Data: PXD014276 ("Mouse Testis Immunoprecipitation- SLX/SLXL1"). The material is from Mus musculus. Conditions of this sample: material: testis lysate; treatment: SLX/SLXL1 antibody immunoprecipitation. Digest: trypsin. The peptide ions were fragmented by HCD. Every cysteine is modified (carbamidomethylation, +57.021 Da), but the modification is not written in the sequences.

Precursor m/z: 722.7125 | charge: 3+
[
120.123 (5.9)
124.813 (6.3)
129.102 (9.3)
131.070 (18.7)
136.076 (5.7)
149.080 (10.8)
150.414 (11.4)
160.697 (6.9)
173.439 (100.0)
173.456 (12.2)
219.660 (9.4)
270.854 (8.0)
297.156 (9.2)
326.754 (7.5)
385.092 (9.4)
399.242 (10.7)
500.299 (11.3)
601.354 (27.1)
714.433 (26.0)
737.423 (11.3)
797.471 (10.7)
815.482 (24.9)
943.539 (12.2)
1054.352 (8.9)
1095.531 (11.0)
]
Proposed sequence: RMVLTLTQQNDESKEFVK [90%]
Molecular formula: C93H156N26O31S
Monoisotopic mass: 2165.1151 Da
Precursor error: +0.3 ppm
Share of listed intensity explained: 40%
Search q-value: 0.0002
From protein: Pericentriolar material 1 protein (Pcm1, Q9R0L6)
Residues: 1624-1641
Protein's organism: Mus musculus
Residues the ladder does not order: R1-L4, N10-E12, S13-K18
Identified fragments: 737.423 y(6); 1095.531 y(9); 500.299 b(4); 601.354 b(5); 714.433 b(6); 815.482 b(7); 943.539 b(8); 129.102 y(1)-H2O; 797.471 b(7)-H2O; 399.242 b(7)-H2O 2+